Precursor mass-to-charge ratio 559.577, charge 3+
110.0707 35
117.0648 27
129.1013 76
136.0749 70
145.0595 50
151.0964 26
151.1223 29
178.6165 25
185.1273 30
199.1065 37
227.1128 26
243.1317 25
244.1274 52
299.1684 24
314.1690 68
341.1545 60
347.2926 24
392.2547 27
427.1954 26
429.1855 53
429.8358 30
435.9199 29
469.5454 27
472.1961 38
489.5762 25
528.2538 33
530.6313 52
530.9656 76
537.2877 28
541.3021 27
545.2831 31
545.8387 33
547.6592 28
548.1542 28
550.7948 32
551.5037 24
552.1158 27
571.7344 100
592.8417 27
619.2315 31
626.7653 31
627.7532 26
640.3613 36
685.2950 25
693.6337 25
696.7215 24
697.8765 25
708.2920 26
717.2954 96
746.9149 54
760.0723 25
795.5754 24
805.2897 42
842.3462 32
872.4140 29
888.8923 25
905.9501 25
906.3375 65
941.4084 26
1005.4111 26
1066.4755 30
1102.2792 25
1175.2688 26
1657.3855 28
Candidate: SGVYQHVTGEM[Oxidation]MGGHA
Est. probability: 0.95
Also possible: SGVYQHVTGEMM[Oxidation]GGHA 0.05
The fragments leave the site open.
Monoisotopic mass: 1675.7083 Da | Matched intensity: 42% | Backbone bonds with an ion: 10 of 15 | Protein: Cathepsin B (CTSB, P07858) | Position in protein: 264-279
Peaks accounted for, assuming the first: 110.0707 (imm(H)), 117.0648 (a2), 136.0749 (imm(Y)), 145.0595 (b2), 227.1128 (y2), 244.1274 (b3), 341.1545 (y4), 429.1855 (int. YQH), 472.1961 (y5), 528.2538 (int. VYQH), 571.7344 (y11²⁺), 619.2315 (y6), 626.7653 (y12-H2O²⁺), 685.2950 (y13-CH4SO²⁺), 708.2920 (y13-H2O²⁺), 717.2954 (y13²⁺), 805.2897 (y8), 842.3462 (y9-CH4SO), 872.4140 (b8), 906.3375 (y9), 941.4084 (y10-CH4SO), 1005.4111 (y10)

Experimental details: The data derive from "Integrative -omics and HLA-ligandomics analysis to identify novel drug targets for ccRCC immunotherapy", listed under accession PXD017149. Source organism: Homo sapiens. Experimental condition: material: tumor tissue; clinical group: clear cell renal cell carcinoma; extract: HLA class II peptides (Tü39 and L243 immunoprecipitation). Measurement was carried out with no protease digestion. Spectra were acquired by HCD fragmentation; the instrument was LTQ Orbitrap.